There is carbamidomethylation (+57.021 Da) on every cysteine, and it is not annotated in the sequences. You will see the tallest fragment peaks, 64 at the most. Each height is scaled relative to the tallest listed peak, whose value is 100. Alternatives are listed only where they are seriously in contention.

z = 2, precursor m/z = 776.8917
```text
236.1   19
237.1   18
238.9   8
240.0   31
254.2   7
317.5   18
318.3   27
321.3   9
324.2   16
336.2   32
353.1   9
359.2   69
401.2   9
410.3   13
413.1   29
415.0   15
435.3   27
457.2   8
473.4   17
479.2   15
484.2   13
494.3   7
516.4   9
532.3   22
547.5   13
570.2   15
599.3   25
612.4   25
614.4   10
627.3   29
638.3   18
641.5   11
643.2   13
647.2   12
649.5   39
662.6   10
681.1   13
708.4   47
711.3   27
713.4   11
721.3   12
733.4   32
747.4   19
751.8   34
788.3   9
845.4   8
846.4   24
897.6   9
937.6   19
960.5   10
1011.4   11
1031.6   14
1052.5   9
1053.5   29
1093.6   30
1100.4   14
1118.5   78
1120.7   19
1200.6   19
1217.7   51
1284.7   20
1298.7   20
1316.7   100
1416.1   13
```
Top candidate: HVVVSADGTADAAPSR, 0.99
Modifications: none
Precursor mass error: +3.0 ppm
Share of listed intensity explained: 42%
Cleavages seen: 10 of 15
Labelled peaks: 318.3 b3-H2O, 336.2 b3, 359.2 y3, 435.3 b4, 494.3 a5, 516.4 y11++, 599.3 y6-NH3, 708.4 b7, 747.4 b8-H2O, 788.3 y8, 845.4 y9, 937.6 b10, 960.5 y10, 1031.6 y11, 1052.5 b11, 1118.5 y12, 1200.6 y13-NH3, 1217.7 y13, 1316.7 y14

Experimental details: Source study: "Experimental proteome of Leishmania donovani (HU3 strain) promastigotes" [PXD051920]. Species of origin: Leishmania donovani. The sample was digested using trypsin. Tandem mass spectra were obtained on LTQ Orbitrap Velos. MS2 resolution: low (0.5 m/z tolerance).